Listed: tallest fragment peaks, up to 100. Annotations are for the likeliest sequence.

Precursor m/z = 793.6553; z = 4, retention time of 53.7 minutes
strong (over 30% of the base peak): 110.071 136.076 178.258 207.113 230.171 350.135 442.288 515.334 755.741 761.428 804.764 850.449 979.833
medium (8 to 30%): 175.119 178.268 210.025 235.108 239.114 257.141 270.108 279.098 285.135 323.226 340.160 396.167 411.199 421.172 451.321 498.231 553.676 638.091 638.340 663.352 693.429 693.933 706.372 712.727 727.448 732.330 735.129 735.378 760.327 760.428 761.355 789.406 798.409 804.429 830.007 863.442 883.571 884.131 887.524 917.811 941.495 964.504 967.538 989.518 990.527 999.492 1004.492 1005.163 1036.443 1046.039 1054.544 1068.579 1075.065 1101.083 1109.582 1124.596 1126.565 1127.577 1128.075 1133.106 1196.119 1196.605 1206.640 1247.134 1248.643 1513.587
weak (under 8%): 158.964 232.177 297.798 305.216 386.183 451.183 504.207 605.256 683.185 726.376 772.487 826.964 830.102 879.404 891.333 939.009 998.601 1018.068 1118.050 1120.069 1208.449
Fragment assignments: 110.07 [immonium H], 136.08 [immonium Y], 175.12 [y1], 207.11 [a2], 235.11 [b2], 239.11 [int. TH], 257.14 [int. HF-CO], 279.10 [int. YD], 285.14 [int. HF], 305.22 [whole tag], 340.16 [int. TTH], 350.14 [b3], 386.18 [int. THF], 411.20 [int. ATTH], 421.17 [b4], 442.29 [y4++], 451.18 [int. YDAT], 504.21 [b5-H2O], 515.33 [y7+++], 553.68 [y8+++], 605.26 [b6-H2O], 706.37 [y18++++], 712.73 [y12+++], 732.33 [a7], 735.13 [y19++++], 735.38 [y19++++ isotope], 755.74 [y13+++], 760.33 [b7], 804.76 [y14+++], 830.01 [y8++], 850.45 [y15+++], 883.57 [y4], 884.13 [y16+++], 887.52 [y9++], 917.81 [y17+++], 941.50 [y18+++], 967.54 [y10++], 979.83 [y19+++], 998.60 [y5], 1018.07 [y11++], 1036.44 [b9], 1068.58 [y12++], 1124.60 [y13-NH3++], 1133.11 [y13++], 1206.64 [y14++], 1513.59 [b13]
Proposed sequence: AYDATTHFETTC[Carbamidomethyl]DDIK[TMTpro]DIYK[TMTpro]R (confident, 99%)
PTMs: carbamidomethylation on C12, a TMTpro tag on K16 and a TMTpro tag on K20
Formula: C127[13C]14H217N31[15N]4O45S
Mass error: +2.6 ppm
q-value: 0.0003
Source protein: Rab GDP dissociation inhibitor beta (Gdi2, Q61598)
Position in protein: 403-423
Measured neutral mass: 3170.592 Da
Order taken from the database: A1-Y2, I15-K16, I18-K20

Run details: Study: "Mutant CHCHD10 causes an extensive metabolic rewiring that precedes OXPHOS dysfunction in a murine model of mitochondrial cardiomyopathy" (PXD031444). Organism of origin: Mus musculus. Sample conditions: material: heart. Digestion of the proteins employed trypsin. How were the spectra acquired? On Orbitrap Fusion Lumos, using HCD.